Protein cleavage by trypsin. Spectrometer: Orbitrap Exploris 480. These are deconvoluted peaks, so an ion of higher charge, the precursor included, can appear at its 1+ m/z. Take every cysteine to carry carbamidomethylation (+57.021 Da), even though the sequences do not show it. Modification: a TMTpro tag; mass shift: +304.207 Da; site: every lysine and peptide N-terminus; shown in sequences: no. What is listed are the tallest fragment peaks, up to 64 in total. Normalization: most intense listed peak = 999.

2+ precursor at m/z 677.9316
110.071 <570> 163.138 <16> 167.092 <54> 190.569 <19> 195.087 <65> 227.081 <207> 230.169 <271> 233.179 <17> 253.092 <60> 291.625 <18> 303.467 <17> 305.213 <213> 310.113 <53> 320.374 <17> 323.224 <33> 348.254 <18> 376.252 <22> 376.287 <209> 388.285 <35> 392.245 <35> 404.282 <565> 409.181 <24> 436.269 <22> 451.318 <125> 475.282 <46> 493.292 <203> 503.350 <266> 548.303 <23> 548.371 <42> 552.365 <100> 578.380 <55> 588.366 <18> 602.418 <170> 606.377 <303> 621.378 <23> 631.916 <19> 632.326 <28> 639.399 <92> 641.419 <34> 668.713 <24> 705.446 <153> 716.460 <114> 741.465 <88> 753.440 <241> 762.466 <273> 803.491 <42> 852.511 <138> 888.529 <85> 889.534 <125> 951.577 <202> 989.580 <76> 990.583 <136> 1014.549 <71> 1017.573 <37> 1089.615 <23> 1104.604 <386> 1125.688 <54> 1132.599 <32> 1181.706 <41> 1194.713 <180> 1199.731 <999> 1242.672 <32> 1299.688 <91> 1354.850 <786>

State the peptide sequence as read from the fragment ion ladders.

For precursor m/z 677.9316 and charge 2+: neutral mass 1353.849 Da.

Stepping through the y ions from the C-terminus, beginning from water plus a proton (19.018):
y1 451.318: +432.300 = K(+304.21)
y2 552.365: +101.047 = T
y3 639.399: +87.034 = S
y4 753.440: +114.041 = N
y5 852.511: +99.071 = V
y6 951.577: +99.066 = V
Between the last y ion and the whole peptide (MH+): 403.28 = V with the terminal +304.21

b series read N-terminus first; origin at a proton (1.007):
b1 404.282: +403.275 = V with the terminal +304.21
b2 503.350: +99.068 = V
b3 602.418: +99.068 = V
b4 716.460: +114.042 = N
b5 803.491: +87.031 = S
What remains between the final b ion and the whole peptide (MH+, less water)? 533.35 = a gap (could be K(+304.21) + T, in either order)

Matched peptide: VVVNSTK. Calculated mass: 1353.848 Da.

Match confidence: confident
Explained peaks: {"451.32": "y1", "552.37": "y2", "639.40": "y3", "753.44": "y4", "852.51": "y5", "951.58": "y6", "404.28": "b1", "503.35": "b2", "602.42": "b3", "716.46": "b4", "803.49": "b5", "376.29": "a1", "1354.85": "precursor", "305.21": "intact tag"}